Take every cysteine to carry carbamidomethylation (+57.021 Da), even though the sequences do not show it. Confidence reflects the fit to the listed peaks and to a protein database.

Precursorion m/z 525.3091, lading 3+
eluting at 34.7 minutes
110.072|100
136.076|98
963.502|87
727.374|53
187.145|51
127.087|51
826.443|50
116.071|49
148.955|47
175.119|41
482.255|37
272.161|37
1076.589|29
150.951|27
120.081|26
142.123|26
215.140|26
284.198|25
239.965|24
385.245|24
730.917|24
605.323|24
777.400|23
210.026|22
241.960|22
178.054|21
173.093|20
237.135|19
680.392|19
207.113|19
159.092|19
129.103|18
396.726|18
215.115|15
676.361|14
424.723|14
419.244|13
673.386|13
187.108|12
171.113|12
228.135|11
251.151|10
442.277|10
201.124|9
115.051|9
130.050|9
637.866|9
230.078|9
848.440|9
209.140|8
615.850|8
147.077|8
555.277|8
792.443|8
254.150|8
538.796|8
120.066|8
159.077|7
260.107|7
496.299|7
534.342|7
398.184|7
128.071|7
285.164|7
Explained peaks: 116.07 y1, 187.11 y2, 727.37 y7, 826.44 y8, 963.50 y9, 482.26 y9++, 1076.59 y10, 538.80 y10++, 680.39 y13++, 730.92 y14++, 215.14 b2, 272.16 b3, 385.25 b4, 254.15 b3-H2O, 187.15 a2, 159.08 internal TG, 171.11 internal GL, 173.09 internal TA, 209.14 internal HV-CO, 237.14 internal HV, 251.15 internal IH, 284.20 internal GLL, 110.07 imm. H
Assignment: ITGLLIHVGRPETAP
Chance of being right: 0.99
Other candidates: nothing close
Modified residues: none
Monoisotopic mass: 1572.8988 Da
Intensity explained: 49%
Backbone bonds with an ion: 10 of 14
Protein: Putative Universal stress protein (NITINOP_2626, A0A0S4KWP8)
Protein's organism: Candidatus Nitrospira
Measured neutral mass: 1572.905 Da
Residues the ladder does not order: G9-T13

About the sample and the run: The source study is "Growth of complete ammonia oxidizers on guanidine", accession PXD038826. Sample organism: Candidatus Nitrospira inopinata. Cells lysed in urea/thiourea, reduced with DTT, alkylated with iodoacetamide, trypsin digested, desalted on C18 ZipTips; nanoLC-MS on Q Exactive HF, Orbitrap MS 350-1550 m/z at 120,000 resolution. Digestion of the proteins employed trypsin. Setup: Q Exactive HF, HCD.